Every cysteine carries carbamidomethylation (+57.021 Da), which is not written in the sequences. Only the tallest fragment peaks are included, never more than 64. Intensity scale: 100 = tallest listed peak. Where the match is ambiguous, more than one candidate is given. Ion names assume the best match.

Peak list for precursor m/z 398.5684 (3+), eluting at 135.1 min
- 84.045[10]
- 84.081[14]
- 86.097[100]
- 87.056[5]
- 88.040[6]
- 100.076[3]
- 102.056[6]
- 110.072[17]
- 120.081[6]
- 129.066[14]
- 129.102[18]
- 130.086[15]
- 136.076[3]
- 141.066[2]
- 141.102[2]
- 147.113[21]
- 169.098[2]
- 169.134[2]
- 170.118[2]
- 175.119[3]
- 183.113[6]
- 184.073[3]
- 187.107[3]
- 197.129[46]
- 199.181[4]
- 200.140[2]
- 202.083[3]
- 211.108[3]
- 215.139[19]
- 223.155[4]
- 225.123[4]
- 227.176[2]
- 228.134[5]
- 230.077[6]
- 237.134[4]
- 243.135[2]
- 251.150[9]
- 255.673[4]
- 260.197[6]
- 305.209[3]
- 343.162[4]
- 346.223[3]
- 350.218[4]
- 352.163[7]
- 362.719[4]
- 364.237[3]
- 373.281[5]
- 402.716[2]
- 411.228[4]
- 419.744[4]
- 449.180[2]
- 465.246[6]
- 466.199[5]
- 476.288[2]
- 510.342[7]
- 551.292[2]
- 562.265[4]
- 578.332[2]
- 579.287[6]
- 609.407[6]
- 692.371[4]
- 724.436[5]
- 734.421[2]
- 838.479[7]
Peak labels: y1+ +K = 147.113, y2+ +I = 260.197, y3+ +L = 373.281, y4+ +H = 510.342, y4++ = 255.673, y5+ +V = 609.407, y5++ = 305.209, y6+ +D = 724.436, y6++ = 362.719, y7+ +N = 838.479, y7++ = 419.744, y8++ +L = 476.288, b2+ +EI = 243.135, y1-H2O+ = 129.102, y1-NH3+ = 130.086, y7-NH3++ = 411.228, b2-H2O+ = 225.123, a1+ = 102.056, a2+ = 215.139, int(IL-CO) = 199.181, int(LN-CO) = 200.140, int(ND-CO) = 202.083, int(HL-CO) = 223.155, int(IL) = 227.176, int(LN) = 228.134, int(ND) = 230.077, int(VH) = 237.134, int(HL) = 251.150, int(LND) = 343.162, int(VHL) = 350.218, int(DVH) = 352.163, int(HLI) = 364.237, int(DVHL) = 465.246, Imm-E-H2O = 84.045, Imm-K-NH3 = 84.081, Imm-L/I = 86.097, Imm-N = 87.056, Imm-D = 88.040, Imm-H = 110.072
Match: EILNDVHLIK
Match probability: 0.99
Matched intensity: 73% | Peptide ends: one end was not made by the enzyme | Residues the ladder does not order: E1-I2

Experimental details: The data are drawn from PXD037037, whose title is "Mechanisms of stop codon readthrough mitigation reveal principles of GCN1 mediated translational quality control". Species in the dataset: Caenorhabditis elegans and Homo sapiens. The study examines how metazoan cells clear proteins made by stop codon readthrough into the 3′UTR, involving the BAG6 chaperone complex and the ribosome collision sensor GCN1. Proteomics covers affinity pull-downs (GFP-Trap interactome and mRNA pull-down of a YFP reporter) from C. elegans and samples from human HEK293 cells. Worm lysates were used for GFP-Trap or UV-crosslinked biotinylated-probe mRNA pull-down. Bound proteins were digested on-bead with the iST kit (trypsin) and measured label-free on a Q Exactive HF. The proteins were cleaved with trypsin. The peptide ions were fragmented by HCD; the mass spectrometer was Q Exactive HF.